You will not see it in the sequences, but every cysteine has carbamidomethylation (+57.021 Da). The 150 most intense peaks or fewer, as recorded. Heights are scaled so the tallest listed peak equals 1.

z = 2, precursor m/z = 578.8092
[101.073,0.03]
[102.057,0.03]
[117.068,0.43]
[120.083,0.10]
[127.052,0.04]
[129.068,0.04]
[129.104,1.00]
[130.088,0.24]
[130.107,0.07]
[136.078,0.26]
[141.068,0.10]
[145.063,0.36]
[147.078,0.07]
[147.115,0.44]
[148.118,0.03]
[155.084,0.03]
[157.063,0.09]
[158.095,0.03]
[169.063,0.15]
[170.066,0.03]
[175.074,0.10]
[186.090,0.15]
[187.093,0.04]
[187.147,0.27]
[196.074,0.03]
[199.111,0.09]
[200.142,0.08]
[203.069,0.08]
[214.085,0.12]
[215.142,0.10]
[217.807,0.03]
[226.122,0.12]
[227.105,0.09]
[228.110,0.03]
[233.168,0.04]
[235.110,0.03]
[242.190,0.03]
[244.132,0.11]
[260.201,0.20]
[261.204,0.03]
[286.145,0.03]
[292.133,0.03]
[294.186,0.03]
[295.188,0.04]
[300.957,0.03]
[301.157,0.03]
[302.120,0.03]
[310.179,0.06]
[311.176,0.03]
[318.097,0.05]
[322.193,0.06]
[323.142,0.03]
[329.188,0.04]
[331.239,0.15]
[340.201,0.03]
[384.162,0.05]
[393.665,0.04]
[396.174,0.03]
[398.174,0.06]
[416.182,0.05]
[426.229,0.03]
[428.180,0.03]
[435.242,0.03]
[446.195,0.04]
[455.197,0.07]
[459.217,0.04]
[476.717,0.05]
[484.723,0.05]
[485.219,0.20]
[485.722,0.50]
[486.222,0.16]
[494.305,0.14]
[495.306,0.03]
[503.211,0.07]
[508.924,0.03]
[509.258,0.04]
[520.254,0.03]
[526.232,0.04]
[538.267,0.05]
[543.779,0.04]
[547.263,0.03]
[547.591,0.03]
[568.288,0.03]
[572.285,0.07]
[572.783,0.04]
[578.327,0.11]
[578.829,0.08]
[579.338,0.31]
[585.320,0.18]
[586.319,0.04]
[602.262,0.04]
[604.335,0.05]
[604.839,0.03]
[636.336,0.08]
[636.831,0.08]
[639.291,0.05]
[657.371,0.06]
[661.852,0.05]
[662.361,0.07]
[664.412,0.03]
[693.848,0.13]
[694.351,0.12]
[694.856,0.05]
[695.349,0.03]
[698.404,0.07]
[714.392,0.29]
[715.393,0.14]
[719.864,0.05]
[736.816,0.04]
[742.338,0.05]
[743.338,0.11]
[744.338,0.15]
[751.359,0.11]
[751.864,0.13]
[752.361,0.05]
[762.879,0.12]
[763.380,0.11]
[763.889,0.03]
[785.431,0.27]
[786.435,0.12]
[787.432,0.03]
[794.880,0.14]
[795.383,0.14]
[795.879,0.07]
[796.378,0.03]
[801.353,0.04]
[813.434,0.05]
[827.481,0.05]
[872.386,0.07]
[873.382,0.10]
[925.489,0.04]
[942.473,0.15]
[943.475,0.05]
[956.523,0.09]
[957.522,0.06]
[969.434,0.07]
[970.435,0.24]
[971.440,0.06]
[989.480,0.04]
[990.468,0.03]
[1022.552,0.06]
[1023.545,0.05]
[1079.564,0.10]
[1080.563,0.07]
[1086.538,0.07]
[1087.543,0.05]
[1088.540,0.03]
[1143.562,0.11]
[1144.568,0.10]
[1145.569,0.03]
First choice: TLEDLPQNAR
Probability correct: 90%
Other contenders: n/a
Calculated monoisotopic mass: 1155.5884 Da
Bond coverage: 4 of 9
Protein match: Adenylosuccinate synthetase (purA, A0AAW9K7M9)
Residues: 385-394
Taxon: Carnobacterium maltaromaticum
Precursor neutral mass: 1155.604 Da
What each peak is:
* 101.073 = Imm-Q
* 102.057 = Imm-E
* 158.095 = y1-NH3
* 187.147 = a2
* 215.142 = b2
* 459.217 = b4
* 568.288 = y5-NH3
* 585.320 = y5
* 586.319 = y5 M+1
* 698.404 = y6
* 813.434 = y7
* 942.473 = y8
* 943.475 = y8 M+1
Likely also present: GSSDDKGPGM[+15.9949]AGYYALK [z=3] - b2 145.063, y1 147.115, y2 260.201, y3 331.239, y4 494.305, y5 657.371, y6 714.392, y7 785.431, b9 801.353, y10 1086.538, y11 1143.562

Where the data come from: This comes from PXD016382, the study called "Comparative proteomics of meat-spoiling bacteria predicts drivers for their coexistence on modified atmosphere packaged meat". Sample conditions: material: bacterial cells; medium: meat simulation medium; time: exponential growth phase. Protein cleavage by trypsin. The mass spectrometer used was Q Exactive HF-X, with HCD as the fragmentation method.